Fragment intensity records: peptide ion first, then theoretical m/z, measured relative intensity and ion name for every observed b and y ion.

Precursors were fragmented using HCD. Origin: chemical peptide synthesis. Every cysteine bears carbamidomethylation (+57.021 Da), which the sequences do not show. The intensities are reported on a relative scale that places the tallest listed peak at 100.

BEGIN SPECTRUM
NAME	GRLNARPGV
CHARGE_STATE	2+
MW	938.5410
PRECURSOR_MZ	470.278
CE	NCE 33
mass | RelativeIntensity [%] | annotation
--- | --- | ---
726.426 | 86 | y7
613.342 | 57 | y6
512.294 | 14 | b5
499.299 | 29 | y5
441.257 | 29 | b4
334.701 | 86 | b6++
272.160 | 100 | y3
214.130 | 29 | b2
END SPECTRUM

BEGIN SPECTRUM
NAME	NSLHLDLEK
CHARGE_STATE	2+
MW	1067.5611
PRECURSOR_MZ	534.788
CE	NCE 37
mass | RelativeIntensity [%] | annotation
--- | --- | ---
954.525 | 4 | y8
922.463 | 3 | b8
867.493 | 18 | y7
793.420 | 19 | b7
754.409 | 85 | y6
680.336 | 57 | b6
617.350 | 82 | y5
565.309 | 16 | b5
504.266 | 54 | y4
477.766 | 15 | y8++
452.225 | 42 | b4
434.250 | 19 | y7++
389.239 | 37 | y3
377.708 | 78 | y6++
315.166 | 22 | b3
276.155 | 33 | y2
202.082 | 57 | b2
147.113 | 100 | y1
END SPECTRUM

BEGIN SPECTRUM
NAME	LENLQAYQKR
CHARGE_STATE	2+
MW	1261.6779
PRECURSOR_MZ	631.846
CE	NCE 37
mass | RelativeIntensity [%] | annotation
--- | --- | ---
1149.601 | 12 | y9
1020.559 | 71 | y8
906.516 | 43 | y7
793.432 | 100 | y6
665.373 | 93 | y5
594.336 | 38 | y4
575.304 | 6 | y9++
510.783 | 4 | y8++
470.261 | 6 | b4
453.761 | 5 | y7++
431.272 | 14 | y3
397.219 | 6 | y6++
357.177 | 51 | b3
303.214 | 9 | y2
243.134 | 53 | b2
175.119 | 35 | y1
END SPECTRUM

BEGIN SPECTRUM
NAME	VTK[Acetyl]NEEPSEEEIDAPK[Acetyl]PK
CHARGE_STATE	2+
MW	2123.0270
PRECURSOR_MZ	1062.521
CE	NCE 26
mass | RelativeIntensity [%] | annotation
--- | --- | ---
1753.813 | 8 | y15
1639.770 | 7 | y14
1613.718 | 1 | b14
1542.681 | 1 | b13
1510.727 | 16 | y13
1381.685 | 100 | y12
1284.632 | 4 | y11
1197.600 | 4 | y10
1068.557 | 7 | y9
1056.484 | 1 | b9
1012.987 | 3 | y17++
962.463 | 11 | y16++
939.515 | 6 | y8
810.472 | 3 | y7
743.357 | 18 | b6
697.388 | 10 | y6
691.346 | 3 | y12++
614.314 | 13 | b5
582.361 | 16 | y5
511.324 | 16 | y4
485.272 | 7 | b4
371.229 | 6 | b3
244.166 | 9 | y2
END SPECTRUM

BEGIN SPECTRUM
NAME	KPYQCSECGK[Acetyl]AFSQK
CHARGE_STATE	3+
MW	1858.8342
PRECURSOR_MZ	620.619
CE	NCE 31
mass | RelativeIntensity [%] | annotation
--- | --- | ---
1351.577 | 3 | b11
1280.540 | 2 | b10
1183.541 | 2 | y10
1110.434 | 17 | b9
1096.509 | 7 | y9
1053.413 | 3 | b8
967.467 | 45 | y8
893.382 | 43 | b7
807.436 | 68 | y7
764.340 | 21 | b6
750.414 | 25 | y6
677.308 | 22 | b5
676.292 | 3 | b11++
580.309 | 100 | y5
517.277 | 11 | b4
509.272 | 51 | y4
484.237 | 13 | y8++
447.195 | 2 | b7++
404.222 | 2 | y7++
389.218 | 9 | b3
375.711 | 7 | y6++
362.203 | 52 | y3
275.171 | 11 | y2
259.142 | 2 | b4++
226.155 | 16 | b2
147.113 | 20 | y1
END SPECTRUM

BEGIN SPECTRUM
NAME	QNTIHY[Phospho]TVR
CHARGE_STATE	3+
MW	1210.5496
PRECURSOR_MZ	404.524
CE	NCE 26
mass | RelativeIntensity [%] | annotation
--- | --- | ---
868.408 | 2 | y6
755.324 | 15 | y5
618.265 | 29 | y4
542.253 | 12 | y8++
485.231 | 26 | y7++
434.707 | 26 | y6++
378.165 | 100 | y5++
375.235 | 12 | y3
274.187 | 7 | y2
175.119 | 9 | y1
END SPECTRUM

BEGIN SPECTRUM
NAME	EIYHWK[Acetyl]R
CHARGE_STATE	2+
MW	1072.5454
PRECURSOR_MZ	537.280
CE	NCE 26
mass | RelativeIntensity [%] | annotation
--- | --- | ---
899.441 | 6 | b6
831.426 | 62 | y5
729.336 | 4 | b5
668.363 | 54 | y4
543.256 | 12 | b4
531.304 | 72 | y3
472.759 | 13 | y6++
416.217 | 100 | y5++
406.197 | 2 | b3
345.224 | 13 | y2
334.685 | 54 | y4++
243.134 | 23 | b2
175.119 | 12 | y1
END SPECTRUM

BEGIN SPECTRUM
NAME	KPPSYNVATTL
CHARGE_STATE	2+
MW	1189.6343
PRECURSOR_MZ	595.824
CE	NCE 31
mass | RelativeIntensity [%] | annotation
--- | --- | ---
1059.547 | 17 | b10
958.499 | 56 | b9
857.452 | 66 | b8
786.414 | 48 | b7
687.346 | 31 | b6
573.303 | 5 | b5
530.277 | 2 | b10++
479.753 | 8 | b9++
429.229 | 8 | b8++
410.240 | 2 | b4
405.234 | 2 | y4
393.711 | 18 | b7++
344.177 | 11 | b6++
334.197 | 11 | y3
233.150 | 100 | y2
226.155 | 13 | b2
132.102 | 25 | y1
END SPECTRUM

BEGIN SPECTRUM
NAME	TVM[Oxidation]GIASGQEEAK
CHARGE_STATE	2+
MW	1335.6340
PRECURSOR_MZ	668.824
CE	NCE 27
mass | RelativeIntensity [%] | annotation
--- | --- | ---
1136.525 | 35 | y11
989.490 | 51 | y10
932.468 | 9 | y9
819.384 | 100 | y8
748.347 | 36 | y7
676.333 | 1 | b7
661.315 | 17 | y6
618.300 | 6 | y12++
604.294 | 2 | y5
589.301 | 3 | b6
568.766 | 62 | y11++
518.264 | 9 | b5
476.235 | 4 | y4
405.180 | 13 | b4
348.159 | 14 | b3
347.193 | 2 | y3
218.150 | 5 | y2
201.123 | 15 | b2
147.113 | 2 | y1
END SPECTRUM

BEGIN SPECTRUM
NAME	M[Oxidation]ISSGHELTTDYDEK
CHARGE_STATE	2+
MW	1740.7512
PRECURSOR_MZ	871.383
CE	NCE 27
mass | RelativeIntensity [%] | annotation
--- | --- | ---
1595.653 | 1 | b14
1481.639 | 3 | y13
1466.610 | 3 | b13
1394.607 | 2 | y12
1307.575 | 1 | y11
1250.554 | 1 | y10
1188.520 | 3 | b11
1113.495 | 2 | y9
984.452 | 2 | y8
871.368 | 100 | y7
770.320 | 2 | y6
758.314 | 1 | b7
741.323 | 6 | y13++
669.273 | 1 | y5
554.246 | 4 | y4
348.159 | 1 | b3
276.155 | 5 | y2
261.127 | 2 | b2
147.113 | 2 | y1
END SPECTRUM

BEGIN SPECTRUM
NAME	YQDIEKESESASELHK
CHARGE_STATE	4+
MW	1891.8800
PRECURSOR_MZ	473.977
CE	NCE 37
mass | RelativeIntensity [%] | annotation
--- | --- | ---
1116.517 | 8 | y10
987.474 | 10 | y9
906.420 | 3 | b7
900.442 | 11 | y8
771.400 | 40 | y7
687.331 | 6 | y12++
684.367 | 33 | y6
649.283 | 7 | b5
622.810 | 6 | y11++
613.330 | 100 | y5
526.298 | 27 | y4
520.240 | 9 | b4
497.230 | 3 | b8++
407.156 | 44 | b3
397.256 | 46 | y3
386.203 | 5 | y7++
342.687 | 9 | y6++
307.169 | 16 | y5++
292.129 | 46 | b2
284.172 | 96 | y2
199.132 | 5 | y3++
147.113 | 41 | y1
END SPECTRUM

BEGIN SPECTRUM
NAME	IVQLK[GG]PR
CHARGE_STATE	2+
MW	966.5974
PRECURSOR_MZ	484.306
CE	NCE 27
mass | RelativeIntensity [%] | annotation
--- | --- | ---
854.521 | 11 | y6
755.452 | 100 | y5
696.440 | 4 | b5
627.394 | 48 | y4
514.310 | 22 | y3
454.302 | 3 | b4
427.764 | 14 | y6++
378.230 | 15 | y5++
341.218 | 22 | b3
272.172 | 27 | y2
213.160 | 29 | b2
175.119 | 1 | y1
END SPECTRUM

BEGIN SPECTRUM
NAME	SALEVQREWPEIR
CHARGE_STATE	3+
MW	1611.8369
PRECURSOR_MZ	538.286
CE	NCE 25
mass | RelativeIntensity [%] | annotation
--- | --- | ---
1099.553 | 1 | b9
913.474 | 5 | b8
829.420 | 1 | y6
763.410 | 8 | y12++
727.891 | 100 | y11++
719.870 | 1 | b12++
700.378 | 3 | y5
671.349 | 76 | y10++
606.828 | 47 | y9++
557.294 | 16 | y8++
550.280 | 2 | b9++
514.298 | 27 | y4
500.271 | 2 | b5
493.264 | 5 | y7++
457.241 | 4 | b8++
417.246 | 1 | y3
401.203 | 5 | b4
288.203 | 8 | y2
272.160 | 9 | b3
257.653 | 7 | y4++
175.119 | 3 | y1
159.076 | 25 | b2
END SPECTRUM

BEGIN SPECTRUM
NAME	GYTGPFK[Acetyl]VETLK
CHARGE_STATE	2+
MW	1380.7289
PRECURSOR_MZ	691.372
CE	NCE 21
mass | RelativeIntensity [%] | annotation
--- | --- | ---
1235.631 | 2 | b11
1161.651 | 13 | y10
1122.547 | 1 | b10
1060.604 | 36 | y9
1021.499 | 3 | b9
1003.582 | 30 | y8
906.529 | 3 | y7
892.456 | 3 | b8
793.388 | 4 | b7
759.461 | 5 | y6
662.861 | 3 | y11++
623.282 | 2 | b6
589.356 | 12 | y5
581.329 | 100 | y10++
530.805 | 35 | y9++
502.295 | 27 | y8++
490.287 | 9 | y4
379.161 | 6 | b4
361.245 | 6 | y3
322.140 | 17 | b3
260.197 | 3 | y2
221.092 | 13 | b2
147.113 | 4 | y1
END SPECTRUM